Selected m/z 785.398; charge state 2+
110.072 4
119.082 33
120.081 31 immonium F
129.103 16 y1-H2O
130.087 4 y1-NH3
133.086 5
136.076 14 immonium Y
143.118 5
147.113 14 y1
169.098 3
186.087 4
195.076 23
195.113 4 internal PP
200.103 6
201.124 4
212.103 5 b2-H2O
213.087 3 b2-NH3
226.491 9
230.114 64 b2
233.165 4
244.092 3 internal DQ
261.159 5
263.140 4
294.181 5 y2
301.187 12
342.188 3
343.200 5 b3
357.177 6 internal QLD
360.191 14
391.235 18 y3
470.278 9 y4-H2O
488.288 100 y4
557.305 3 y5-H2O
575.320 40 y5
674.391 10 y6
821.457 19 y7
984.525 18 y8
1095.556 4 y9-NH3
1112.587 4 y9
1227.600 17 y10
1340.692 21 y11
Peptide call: TQLDQYFVSPPFK
P(correct): 0.99
Elemental formula: C75H108N16O21; Theoretical neutral mass: 1568.7875 Da; Matched intensity: 76%; Order taken from the database: T1-Q2

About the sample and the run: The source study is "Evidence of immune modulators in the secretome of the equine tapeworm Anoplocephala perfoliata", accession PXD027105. Culture supernatant (DMEM, 39 °C, 5 h) centrifuged, filtered, concentrated, SEC-purified into EVs and EV-depleted ESP; EV surface shaved with trypsin (gel-free); EVs/ESP run on 1D SDS-PAGE, gel slices in-gel digested; nanoLC-MS/MS on Q Exactive HF. Recorded for this sample: organism: Anoplocephala perfoliata; material: excretory-secretory products (culture supernatant of adult worms); medium: supplemented DMEM; time: 5 h in vitro maintenance. Proteins were cut into peptides with trypsin. These spectra were measured on Q Exactive HF.